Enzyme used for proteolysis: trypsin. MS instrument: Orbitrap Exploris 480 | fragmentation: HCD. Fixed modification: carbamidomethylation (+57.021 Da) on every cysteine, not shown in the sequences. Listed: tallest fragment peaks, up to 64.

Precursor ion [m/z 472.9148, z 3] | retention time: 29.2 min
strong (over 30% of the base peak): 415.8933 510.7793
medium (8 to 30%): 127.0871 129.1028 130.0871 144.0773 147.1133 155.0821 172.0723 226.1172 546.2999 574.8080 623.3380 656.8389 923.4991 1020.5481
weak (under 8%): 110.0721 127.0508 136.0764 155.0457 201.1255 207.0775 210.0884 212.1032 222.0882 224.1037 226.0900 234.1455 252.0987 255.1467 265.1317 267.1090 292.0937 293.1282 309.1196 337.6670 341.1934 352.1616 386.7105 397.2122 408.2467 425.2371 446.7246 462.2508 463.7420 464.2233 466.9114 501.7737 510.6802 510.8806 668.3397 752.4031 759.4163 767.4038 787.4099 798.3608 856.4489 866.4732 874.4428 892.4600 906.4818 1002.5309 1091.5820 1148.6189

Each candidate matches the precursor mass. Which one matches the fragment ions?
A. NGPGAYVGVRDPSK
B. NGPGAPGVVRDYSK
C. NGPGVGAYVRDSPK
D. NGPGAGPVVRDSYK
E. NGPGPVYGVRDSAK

B, that is, NGPGAPGVVRDYSK.

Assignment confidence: near certain, 99%
Labelled peaks: 127.0871 int(GP-CO) | 129.1028 y1-H2O | 130.0871 y1-NH3 | 136.0764 Imm-Y | 144.0773 a2 | 147.1133 y1 | 155.0457 b2-NH3 | 155.0821 int(GP) | 172.0723 b2 | 212.1032 int(GPG) | 226.1172 int(PGA) | 234.1455 y2 | 252.0987 b3-NH3 | 309.1196 b4-NH3 | 397.2122 y3 | 415.8933 y12(3+) | 462.2508 y8(2+) | 466.9114 precursor-H2O(3+) | 501.7737 y9-H2O(2+) | 510.7793 y9(2+) | 546.2999 y10(2+) | 574.8080 y11(2+) | 623.3380 y12(2+) | 668.3397 y5 | 767.4038 y6 | 866.4732 y7 | 906.4818 y8-NH3 | 923.4991 y8 | 1002.5309 b11-H2O | 1020.5481 y9 | 1091.5820 y10 | 1148.6189 y11